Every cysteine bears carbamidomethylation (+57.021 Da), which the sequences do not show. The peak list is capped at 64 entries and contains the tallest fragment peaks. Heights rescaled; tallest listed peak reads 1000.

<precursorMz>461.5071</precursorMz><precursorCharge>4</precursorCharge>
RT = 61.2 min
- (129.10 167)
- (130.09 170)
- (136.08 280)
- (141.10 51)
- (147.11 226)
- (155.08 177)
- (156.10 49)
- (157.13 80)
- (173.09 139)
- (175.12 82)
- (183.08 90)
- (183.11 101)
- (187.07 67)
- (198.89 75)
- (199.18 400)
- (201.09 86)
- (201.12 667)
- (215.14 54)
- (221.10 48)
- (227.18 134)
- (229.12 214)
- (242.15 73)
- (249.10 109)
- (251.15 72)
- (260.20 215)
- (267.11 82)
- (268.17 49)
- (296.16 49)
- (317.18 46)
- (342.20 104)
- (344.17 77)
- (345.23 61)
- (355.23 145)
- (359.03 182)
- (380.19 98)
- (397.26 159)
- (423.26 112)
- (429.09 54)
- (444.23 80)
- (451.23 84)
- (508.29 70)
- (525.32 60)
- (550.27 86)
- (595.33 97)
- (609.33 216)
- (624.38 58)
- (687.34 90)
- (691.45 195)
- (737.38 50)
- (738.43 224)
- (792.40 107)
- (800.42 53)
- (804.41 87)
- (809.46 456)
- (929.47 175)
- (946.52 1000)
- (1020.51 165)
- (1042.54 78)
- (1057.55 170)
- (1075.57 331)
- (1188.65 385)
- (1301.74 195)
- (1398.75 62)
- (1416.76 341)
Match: EALLDILEHANVQHLK
Probability: 0.99
Modifications: none; Formula: C82H135N23O25; Mass error: -0.4 ppm; Protein match: Galactokinase (galK, A0A0B7GWT2); Protein positions: 147-162; Observed mass: 1841.999 Da
Ion assignments:
- 129.10: y1-H2O
- 130.09: y1-NH3
- 147.11: y1
- 173.09: a2
- 183.08: b2-H2O
- 199.18: int. LL-CO
- 201.09: b2
- 201.12: int. LD-CO
- 227.18: int. LL
- 229.12: int. LD
- 249.10: int. EH-H2O
- 251.15: int. HL
- 260.20: y2
- 267.11: int. EH
- 296.16: b3-H2O
- 342.20: int. LLD
- 380.19: int. LEH
- 397.26: y3
- 451.23: int. LEHA
- 508.29: y4-NH3
- 525.32: y4
- 624.38: y5
- 738.43: y6
- 809.46: y7
- 946.52: y8
- 1057.55: y9-H2O
- 1075.57: y9
- 1188.65: y10
- 1301.74: y11
- 1398.75: y12-H2O
- 1416.76: y12

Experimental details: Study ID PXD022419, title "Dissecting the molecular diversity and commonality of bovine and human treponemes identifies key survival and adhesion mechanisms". The peptides result from digestion with trypsin. The data come from Q Exactive.